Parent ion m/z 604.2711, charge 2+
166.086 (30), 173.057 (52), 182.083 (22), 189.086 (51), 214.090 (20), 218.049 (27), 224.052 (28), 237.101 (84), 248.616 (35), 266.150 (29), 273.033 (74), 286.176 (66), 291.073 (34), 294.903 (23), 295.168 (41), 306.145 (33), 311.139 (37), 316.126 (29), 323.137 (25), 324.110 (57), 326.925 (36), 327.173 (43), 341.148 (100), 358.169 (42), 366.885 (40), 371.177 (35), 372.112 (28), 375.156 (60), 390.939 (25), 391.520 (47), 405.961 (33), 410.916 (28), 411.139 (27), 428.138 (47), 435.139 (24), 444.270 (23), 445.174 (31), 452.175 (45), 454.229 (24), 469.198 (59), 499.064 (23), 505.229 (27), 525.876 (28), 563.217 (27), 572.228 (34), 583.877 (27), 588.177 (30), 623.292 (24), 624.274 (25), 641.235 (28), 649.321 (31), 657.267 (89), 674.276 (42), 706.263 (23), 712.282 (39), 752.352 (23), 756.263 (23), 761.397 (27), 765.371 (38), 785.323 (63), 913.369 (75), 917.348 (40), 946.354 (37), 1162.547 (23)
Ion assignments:
y1	182.083
y2	295.168
b2	316.126
b3	445.174
b5	657.267
b6	785.323
b7	913.369
Best candidate: WEEPDQQLY
Probability correct: 55%

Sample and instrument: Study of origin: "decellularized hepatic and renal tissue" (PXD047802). Sampled organism(s): Mus musculus. Enzyme used for proteolysis: trypsin. What were the spectra measured on? impact II.